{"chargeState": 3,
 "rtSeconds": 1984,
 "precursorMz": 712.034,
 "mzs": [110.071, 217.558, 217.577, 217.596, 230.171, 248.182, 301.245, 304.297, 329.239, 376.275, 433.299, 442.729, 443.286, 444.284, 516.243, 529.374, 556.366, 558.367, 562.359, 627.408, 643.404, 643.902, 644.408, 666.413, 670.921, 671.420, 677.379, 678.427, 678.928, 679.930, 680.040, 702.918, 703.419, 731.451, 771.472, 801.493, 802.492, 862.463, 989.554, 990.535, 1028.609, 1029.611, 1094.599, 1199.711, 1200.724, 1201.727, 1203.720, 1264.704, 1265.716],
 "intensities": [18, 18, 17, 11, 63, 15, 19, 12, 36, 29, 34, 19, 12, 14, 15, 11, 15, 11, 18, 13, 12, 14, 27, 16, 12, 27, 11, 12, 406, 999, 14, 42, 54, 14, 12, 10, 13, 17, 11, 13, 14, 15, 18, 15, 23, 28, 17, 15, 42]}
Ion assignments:
376.28 → y1 +K[+229.1629]
562.36 → y2 +W
677.38 → y3 +D
862.46 → y5 +NA
990.54 → y6 +Q
442.73 → b5²⁺
516.24 → b6²⁺ +M[+15.9949]
110.07 → imm H
230.17 → tag ion
Proposed peptides: {"[+229.1629]-EHIM[+15.9949]QM[+15.9949]LQNADWK[+229.1629]": "90%"}
PTMs: a TMT 6/10/11-plex tag on the N-terminus, oxidation on M4, oxidation on M6 and a TMT 6/10/11-plex tag on K13
Chemical formula: C87[13C]8H150N22[15N]2O27S2
Precursor neutral mass: 2133.080 Da
Stretches of unproven order: E1-Q5, N9-A10

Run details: Species of origin: Rattus norvegicus. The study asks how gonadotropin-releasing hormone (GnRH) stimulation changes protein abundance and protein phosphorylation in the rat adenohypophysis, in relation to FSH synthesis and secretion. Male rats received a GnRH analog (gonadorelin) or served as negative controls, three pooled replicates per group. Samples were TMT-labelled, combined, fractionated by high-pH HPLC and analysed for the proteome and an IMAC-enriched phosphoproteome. Proteins were cut into peptides with trypsin. How were the spectra acquired? On Q Exactive HF, using HCD.